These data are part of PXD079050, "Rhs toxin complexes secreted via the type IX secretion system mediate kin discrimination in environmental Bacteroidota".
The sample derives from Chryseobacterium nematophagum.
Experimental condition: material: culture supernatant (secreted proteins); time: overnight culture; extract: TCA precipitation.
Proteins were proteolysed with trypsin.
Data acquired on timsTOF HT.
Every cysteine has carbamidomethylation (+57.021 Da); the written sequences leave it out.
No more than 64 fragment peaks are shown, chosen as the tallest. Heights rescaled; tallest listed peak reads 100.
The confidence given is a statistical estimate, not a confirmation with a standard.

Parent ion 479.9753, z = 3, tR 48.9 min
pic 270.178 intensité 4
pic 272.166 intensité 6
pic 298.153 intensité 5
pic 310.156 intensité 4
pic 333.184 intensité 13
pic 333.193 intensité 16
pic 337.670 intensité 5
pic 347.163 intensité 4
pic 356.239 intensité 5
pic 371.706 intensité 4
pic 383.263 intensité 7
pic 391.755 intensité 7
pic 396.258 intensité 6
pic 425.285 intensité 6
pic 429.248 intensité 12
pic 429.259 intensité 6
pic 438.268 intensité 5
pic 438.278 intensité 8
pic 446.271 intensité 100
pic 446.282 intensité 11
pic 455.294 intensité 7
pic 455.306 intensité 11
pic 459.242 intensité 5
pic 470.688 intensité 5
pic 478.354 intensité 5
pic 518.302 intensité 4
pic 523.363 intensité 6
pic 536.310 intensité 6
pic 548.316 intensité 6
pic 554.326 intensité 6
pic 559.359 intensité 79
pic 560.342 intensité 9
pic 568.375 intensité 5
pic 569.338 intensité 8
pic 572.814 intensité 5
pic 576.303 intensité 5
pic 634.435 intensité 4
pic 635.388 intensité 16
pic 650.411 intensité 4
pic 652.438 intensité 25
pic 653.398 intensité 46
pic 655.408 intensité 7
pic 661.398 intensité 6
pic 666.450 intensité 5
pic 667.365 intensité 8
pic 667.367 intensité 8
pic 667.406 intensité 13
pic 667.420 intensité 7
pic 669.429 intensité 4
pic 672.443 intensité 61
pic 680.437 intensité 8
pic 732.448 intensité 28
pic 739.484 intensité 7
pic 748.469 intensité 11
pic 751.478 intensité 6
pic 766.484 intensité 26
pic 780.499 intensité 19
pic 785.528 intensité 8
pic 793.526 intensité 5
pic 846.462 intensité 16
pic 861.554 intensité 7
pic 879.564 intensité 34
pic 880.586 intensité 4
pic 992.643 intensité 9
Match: NIKVPTLLIIGTR
P(correct): 0.99
Formula: C66H120N18O17
Calculated mass: 1436.9079 Da
Mass error: -2.6 ppm
Share of listed intensity explained: 54%
Cleavages seen: 6 of 12
Precursor neutral mass: 1436.904 Da
Assignments: y3 333.18, y4 446.27, y5 559.36, y6 672.44, y7 785.53, b4 455.29, b6 653.40, b7 766.48, b8 879.56, b9 992.64, y4-NH3 429.25, y6-NH3 655.41, b4-NH3 438.27, b6-H2O 635.39, b7-H2O 748.47, b8-H2O 861.55